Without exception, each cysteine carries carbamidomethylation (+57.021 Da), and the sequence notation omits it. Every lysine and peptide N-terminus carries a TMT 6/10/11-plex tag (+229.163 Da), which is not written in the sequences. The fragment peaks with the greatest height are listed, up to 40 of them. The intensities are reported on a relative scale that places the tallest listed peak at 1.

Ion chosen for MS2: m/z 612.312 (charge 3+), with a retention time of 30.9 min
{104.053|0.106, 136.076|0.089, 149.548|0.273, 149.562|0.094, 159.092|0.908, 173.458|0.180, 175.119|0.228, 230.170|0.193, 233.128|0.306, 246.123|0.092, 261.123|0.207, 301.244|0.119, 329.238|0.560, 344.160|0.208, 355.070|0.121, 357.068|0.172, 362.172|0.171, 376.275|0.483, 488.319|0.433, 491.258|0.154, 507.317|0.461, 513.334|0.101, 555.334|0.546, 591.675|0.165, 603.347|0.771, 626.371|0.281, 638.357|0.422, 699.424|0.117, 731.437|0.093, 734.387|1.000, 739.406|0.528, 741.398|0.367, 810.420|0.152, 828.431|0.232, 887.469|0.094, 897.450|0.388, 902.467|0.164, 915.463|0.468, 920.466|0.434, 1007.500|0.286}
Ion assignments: y1 at 175.119, y4 at 488.319, y5 at 603.347, y6 at 734.387, y7 at 920.466, y8 at 1007.500, b1 at 329.238, b3 at 555.334, b4 at 626.371, b5 at 741.398, b6 at 828.431, b7 at 915.463, b6-H2O at 810.420, b7-H2O at 897.450, a1 at 301.244, a7 at 887.469, immonium M at 104.053, immonium W at 159.092, cleaved tag at 230.170
Proposed peptide: VPEAN(deam)SSWMDTVIR
Match probability: 99%
Not ruled out: n/a
PTMs: deamidation on N5
Formula: C77[13C]4H128N19[15N]O26S
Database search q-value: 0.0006
Species: Homo sapiens
Measured neutral mass: 1833.914 Da
Residues the ladder does not order: P2-E3, T11-I13

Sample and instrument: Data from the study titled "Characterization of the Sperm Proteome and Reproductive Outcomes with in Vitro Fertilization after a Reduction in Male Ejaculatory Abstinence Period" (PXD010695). The sample was taken from Homo sapiens. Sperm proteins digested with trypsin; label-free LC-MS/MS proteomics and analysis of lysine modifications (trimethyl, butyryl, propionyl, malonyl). The sample: material: sperm from semen; clinical group: normal. Digestion was done with trypsin. MS2 spectra: HCD, acquired on Orbitrap Fusion.